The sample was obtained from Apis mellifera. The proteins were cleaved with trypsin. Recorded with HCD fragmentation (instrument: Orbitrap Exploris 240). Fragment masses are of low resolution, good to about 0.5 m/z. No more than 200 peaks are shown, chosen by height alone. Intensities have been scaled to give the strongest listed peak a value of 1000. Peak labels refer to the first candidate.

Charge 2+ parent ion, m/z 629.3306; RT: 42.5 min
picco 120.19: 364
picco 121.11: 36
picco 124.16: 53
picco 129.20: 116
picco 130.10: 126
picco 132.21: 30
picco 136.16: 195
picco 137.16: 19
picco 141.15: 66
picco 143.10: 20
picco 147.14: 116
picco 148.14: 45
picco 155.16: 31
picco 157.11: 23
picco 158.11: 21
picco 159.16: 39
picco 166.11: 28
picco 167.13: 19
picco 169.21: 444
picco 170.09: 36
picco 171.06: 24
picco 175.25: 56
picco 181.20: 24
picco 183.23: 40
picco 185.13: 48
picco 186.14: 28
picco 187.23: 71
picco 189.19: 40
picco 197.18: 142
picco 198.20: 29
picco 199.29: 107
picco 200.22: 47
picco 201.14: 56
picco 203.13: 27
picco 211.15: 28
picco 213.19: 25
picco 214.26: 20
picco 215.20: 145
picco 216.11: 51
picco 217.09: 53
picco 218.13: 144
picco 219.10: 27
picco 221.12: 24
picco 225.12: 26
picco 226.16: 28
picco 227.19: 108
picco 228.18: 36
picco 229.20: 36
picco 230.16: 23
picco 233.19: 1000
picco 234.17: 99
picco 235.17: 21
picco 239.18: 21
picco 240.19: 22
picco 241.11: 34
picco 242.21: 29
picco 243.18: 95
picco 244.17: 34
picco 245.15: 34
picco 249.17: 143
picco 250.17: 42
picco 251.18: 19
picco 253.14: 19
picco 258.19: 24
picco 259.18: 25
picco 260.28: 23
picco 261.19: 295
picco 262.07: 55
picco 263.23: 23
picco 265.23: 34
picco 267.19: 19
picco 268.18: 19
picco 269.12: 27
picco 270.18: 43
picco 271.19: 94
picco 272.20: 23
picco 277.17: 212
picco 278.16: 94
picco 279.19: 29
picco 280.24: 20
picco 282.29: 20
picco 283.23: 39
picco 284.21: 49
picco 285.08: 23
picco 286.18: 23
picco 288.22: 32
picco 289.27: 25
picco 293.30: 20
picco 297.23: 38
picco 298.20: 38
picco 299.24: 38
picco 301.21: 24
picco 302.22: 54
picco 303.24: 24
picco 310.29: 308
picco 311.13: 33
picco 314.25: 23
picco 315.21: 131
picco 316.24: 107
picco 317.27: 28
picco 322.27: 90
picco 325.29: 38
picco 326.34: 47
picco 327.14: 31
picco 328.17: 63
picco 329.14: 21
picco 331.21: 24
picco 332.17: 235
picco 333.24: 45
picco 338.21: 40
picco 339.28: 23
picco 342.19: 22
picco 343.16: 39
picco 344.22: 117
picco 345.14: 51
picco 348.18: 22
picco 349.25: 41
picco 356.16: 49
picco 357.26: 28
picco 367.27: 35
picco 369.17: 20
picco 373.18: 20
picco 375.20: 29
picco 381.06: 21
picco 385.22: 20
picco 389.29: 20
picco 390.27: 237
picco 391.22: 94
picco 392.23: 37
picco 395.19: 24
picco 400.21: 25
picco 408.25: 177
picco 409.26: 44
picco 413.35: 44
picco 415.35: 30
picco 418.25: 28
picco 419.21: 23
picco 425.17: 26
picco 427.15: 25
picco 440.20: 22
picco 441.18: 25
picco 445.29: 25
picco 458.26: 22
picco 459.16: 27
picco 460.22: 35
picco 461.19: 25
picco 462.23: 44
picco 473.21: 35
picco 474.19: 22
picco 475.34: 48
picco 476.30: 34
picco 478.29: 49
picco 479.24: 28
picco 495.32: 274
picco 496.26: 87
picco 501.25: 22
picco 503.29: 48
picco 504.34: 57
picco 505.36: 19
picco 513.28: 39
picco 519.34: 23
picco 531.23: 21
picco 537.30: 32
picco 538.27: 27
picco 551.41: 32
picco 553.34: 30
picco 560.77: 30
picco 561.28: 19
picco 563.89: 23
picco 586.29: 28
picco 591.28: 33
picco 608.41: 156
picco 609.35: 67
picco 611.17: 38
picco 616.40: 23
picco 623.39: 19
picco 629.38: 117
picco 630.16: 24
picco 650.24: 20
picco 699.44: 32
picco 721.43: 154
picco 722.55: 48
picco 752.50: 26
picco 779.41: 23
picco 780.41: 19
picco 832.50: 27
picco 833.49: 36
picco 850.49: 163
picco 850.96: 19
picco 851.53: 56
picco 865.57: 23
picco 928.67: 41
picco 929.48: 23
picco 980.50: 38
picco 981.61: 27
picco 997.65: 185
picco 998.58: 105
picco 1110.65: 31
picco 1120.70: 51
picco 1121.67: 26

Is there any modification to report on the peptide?
Yes. Modification entry: oxidation on M1.

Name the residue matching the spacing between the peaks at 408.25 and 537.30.
gap=129.05; residue=glutamate (E); residue mass=129.04

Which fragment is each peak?
147.14 is y1 +K, 218.13 is y2 +A, 332.17 is y3 +N, 495.32 is y4 +Y, 608.41 is y5 +L, 721.43 is y6 +L, 850.49 is y7 +E, 997.65 is y8 +F, 1110.65 is y9 +L, 261.19 is b2 +M(ox)L, 408.25 is b3 +F, 537.30 is b4 +E, 129.20 is y1-H2O, 130.10 is y1-NH3, 315.21 is y3-NH3, 832.50 is y7-H2O, 243.18 is b2-H2O, 390.27 is b3-H2O, 233.19 is a2, 120.19 is immonium F, 136.16 is immonium Y, 409.26 is b3 M+1, 496.26 is y4 M+1, 609.35 is y5 M+1, 722.55 is y6 M+1, 998.58 is y8 M+1

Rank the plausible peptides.
- M(ox)LFELLYNAK (99%)